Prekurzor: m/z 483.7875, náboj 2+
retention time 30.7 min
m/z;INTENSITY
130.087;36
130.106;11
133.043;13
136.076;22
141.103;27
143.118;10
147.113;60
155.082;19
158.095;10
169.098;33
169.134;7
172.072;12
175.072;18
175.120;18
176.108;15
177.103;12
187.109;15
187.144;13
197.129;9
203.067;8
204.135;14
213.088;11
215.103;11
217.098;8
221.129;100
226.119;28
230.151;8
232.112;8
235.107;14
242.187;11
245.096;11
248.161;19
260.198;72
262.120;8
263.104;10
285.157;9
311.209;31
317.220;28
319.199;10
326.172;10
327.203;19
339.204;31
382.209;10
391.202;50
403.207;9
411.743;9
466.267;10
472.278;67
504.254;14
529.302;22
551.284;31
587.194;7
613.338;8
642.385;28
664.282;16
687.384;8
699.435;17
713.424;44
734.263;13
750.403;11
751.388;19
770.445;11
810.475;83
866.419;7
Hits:
1. [+57.0215]-VPAGLPDLK - 75%
2. something unlisted - 25%
Neutral mass: 965.560 Da
Identified fragments: 130.087 is y1-NH3; 147.113 is y1; 226.119 is int. PAG; 242.187 is y2-H2O; 260.198 is y2; 326.172 is int. LPD; 339.204 is int. PAGL; 382.209 is b4; 472.278 is y4; 551.284 is int. PAGLPD; 642.385 is y6; 713.424 is y7; 810.475 is y8

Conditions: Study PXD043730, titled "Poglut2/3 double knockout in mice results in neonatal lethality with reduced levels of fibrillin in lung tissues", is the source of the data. The origin of the sample is Mus musculus. The peptides result from digestion with trypsin. MS2 spectra: HCD, acquired on Q Exactive.